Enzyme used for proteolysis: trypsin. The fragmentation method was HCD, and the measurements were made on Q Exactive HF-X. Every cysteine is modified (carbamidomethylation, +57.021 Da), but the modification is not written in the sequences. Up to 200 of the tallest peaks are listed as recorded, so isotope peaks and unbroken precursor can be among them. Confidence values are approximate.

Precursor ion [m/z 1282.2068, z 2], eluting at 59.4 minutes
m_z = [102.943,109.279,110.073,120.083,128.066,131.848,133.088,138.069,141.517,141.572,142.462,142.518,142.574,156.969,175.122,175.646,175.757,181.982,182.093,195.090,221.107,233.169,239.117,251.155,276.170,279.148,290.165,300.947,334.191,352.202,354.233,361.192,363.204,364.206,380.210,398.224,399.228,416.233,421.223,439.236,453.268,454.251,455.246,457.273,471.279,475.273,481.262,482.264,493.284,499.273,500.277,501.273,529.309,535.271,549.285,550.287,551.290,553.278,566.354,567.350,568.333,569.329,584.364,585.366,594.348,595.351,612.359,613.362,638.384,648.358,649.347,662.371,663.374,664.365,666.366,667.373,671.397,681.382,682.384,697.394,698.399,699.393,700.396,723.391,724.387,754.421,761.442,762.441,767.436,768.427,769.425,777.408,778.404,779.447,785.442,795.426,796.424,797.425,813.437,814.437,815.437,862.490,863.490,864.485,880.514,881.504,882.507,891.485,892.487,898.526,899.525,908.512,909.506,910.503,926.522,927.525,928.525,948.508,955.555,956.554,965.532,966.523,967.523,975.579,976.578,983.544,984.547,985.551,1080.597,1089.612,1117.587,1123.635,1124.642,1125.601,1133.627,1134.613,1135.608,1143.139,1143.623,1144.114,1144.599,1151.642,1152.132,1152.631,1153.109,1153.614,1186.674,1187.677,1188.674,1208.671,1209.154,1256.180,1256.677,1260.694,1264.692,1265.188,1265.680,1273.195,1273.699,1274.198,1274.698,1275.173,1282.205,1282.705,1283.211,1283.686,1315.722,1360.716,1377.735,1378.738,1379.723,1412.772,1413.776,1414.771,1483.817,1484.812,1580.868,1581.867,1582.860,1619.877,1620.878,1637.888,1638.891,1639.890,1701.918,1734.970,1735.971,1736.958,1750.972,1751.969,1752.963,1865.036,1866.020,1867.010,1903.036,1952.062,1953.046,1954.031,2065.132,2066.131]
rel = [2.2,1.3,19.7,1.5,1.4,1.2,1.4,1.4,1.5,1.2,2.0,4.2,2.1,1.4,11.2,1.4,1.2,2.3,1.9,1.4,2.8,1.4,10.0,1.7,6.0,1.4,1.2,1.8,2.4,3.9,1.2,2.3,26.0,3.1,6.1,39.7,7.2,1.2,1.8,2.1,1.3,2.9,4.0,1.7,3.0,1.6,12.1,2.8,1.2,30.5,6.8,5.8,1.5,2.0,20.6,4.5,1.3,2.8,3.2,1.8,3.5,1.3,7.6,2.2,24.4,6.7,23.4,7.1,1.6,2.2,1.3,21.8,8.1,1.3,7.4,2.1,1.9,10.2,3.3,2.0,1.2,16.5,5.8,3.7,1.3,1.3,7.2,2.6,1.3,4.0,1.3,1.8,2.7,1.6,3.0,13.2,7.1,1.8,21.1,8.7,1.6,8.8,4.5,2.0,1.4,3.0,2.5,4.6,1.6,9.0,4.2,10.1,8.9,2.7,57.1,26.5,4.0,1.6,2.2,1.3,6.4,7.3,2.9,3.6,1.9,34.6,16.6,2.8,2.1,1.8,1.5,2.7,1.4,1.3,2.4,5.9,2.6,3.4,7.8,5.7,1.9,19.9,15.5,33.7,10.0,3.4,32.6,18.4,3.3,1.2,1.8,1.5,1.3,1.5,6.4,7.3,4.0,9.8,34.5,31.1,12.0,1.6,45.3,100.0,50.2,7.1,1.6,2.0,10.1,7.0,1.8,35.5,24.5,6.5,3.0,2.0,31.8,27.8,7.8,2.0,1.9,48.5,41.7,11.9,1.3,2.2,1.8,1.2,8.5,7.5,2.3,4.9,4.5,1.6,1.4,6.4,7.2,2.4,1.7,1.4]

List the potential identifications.
1. FLHTLSNLGPAPEPNLTVLWSTR, 99%

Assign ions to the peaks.
  110.073 imm(H)
  120.083 imm(F)
  175.122 y1
  221.107 internal HT-H2O
  233.169 a2
  239.117 internal HT
  251.155 internal LH
  276.170 y2
  334.191 internal LHT-H2O
  352.202 internal LHT
  363.204 y3
  364.206 y3 M+1
  380.210 b3-H2O
  398.224 b3
  399.228 b3 M+1
  439.236 internal HTLS
  471.279 a4
  481.262 b4-H2O
  482.264 b4-H2O M+1
  499.273 b4
  500.277 b4 M+1
  549.285 y4
  550.287 y4 M+1
  551.290 internal PEPNL
  584.364 a5
  585.366 a5 M+1
  594.348 b5-H2O
  595.351 b5-H2O M+1
  612.359 b5
  613.362 b5 M+1
  662.371 y5
  663.374 y5 M+1
  671.397 a6
  681.382 b6-H2O
  682.384 b6-H2O M+1
  699.393 b6
  700.396 b6 M+1
  761.442 y6
  762.441 y6 M+1
  785.442 a7
  795.426 b7-H2O
  796.424 b7-H2O M+1
  797.425 b7-H2O M+2
  813.437 b7
  814.437 b7 M+1
  815.437 b7 M+2
  862.490 y7
  863.490 y7 M+1
  898.526 a8
  899.525 a8 M+1
  908.512 b8-H2O
  926.522 b8
  927.525 b8 M+1
  928.525 b8 M+2
  955.555 a9
  956.554 a9 M+1
  965.532 b9-H2O
  966.523 b9-NH3
  967.523 b9-NH3 M+1
  975.579 y8
  976.578 y8 M+1
  983.544 b9
  984.547 b9 M+1
  985.551 b9 M+2
  1080.597 b10
  1089.612 y9
  1123.635 a11
  1124.642 a11 M+1
  1133.627 b11-H2O
  1134.613 b11-NH3
  1135.608 b11-NH3 M+1
  1143.623 y21-NH3++
  1151.642 b11
  1186.674 y10
  1187.677 y10 M+1
  1188.674 y10 M+2
  1208.671 y22++
  1273.195 precursor-H2O++
  1273.699 precursor-NH3++
  1274.198 precursor-NH3++ M+1
  1274.698 precursor-NH3++ M+2
  1282.205 precursor++
  1282.705 precursor++ M+1
  1283.211 precursor++ M+2
  1315.722 y11
  1360.716 b13-NH3
  1377.735 b13
  1378.738 b13 M+1
  1412.772 y12
  1413.776 y12 M+1
  1414.771 y12 M+2
  1483.817 y13
  1484.812 y13 M+1
  1580.868 y14
  1581.867 y14 M+1
  1582.860 y14 M+2
  1619.877 y15-H2O
  1620.878 y15-H2O M+1
  1637.888 y15
  1638.891 y15 M+1
  1639.890 y15 M+2
  1701.918 b16
  1750.972 y16
  1751.969 y16 M+1
  1752.963 y16 M+2
  1952.062 y18
  2065.132 y19
  2066.131 y19 M+1

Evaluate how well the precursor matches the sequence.
A theoretical m/z of 1282.1870 puts the error at +15.4 ppm.

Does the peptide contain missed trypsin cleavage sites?
Missed sites: 0.

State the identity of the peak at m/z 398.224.
The ion b3 accounts for m/z 398.224: the first 3 residues (FLH), charge 1+.